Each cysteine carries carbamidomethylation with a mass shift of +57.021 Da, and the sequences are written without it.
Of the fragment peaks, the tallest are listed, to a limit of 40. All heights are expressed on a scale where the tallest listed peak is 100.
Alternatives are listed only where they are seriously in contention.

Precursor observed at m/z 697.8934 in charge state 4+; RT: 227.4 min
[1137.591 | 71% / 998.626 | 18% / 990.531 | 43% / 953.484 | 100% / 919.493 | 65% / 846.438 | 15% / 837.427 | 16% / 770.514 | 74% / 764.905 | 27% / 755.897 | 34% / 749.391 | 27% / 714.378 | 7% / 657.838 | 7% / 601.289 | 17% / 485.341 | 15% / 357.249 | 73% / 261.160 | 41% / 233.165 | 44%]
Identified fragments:
953.484  b17^2+
770.514  y7
357.249  y3
755.897  b14-18^2+
764.905  b14^2+
998.626  y9
601.289  b11^2+
837.427  b15-18^2+
485.341  y4
846.438  b15^2+
657.838  b12^2+
714.378  b13^2+
Proposed peptides:
#1 LASDKSAYIDHLLTYVDLATLKPLK - probable
Mods: none
Chemical formula: C129H210N30O38
Calculated mass: 2787.5422 Da
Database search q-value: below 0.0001
Protein match: phosphomannomutase (cpsG, Q88LZ9)
Residues: 150-174

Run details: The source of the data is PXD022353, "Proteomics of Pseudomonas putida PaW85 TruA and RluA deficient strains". Sample organism: Pseudomonas putida KT2440. Recorded for this sample: strain: PaW85 (KT2440 isogenic); material: whole cells; genotype: truA deletion; medium: M9 glucose + casamino acids; time: mid-log phase. Proteins were proteolysed with trypsin. MS used: LTQ Orbitrap XL.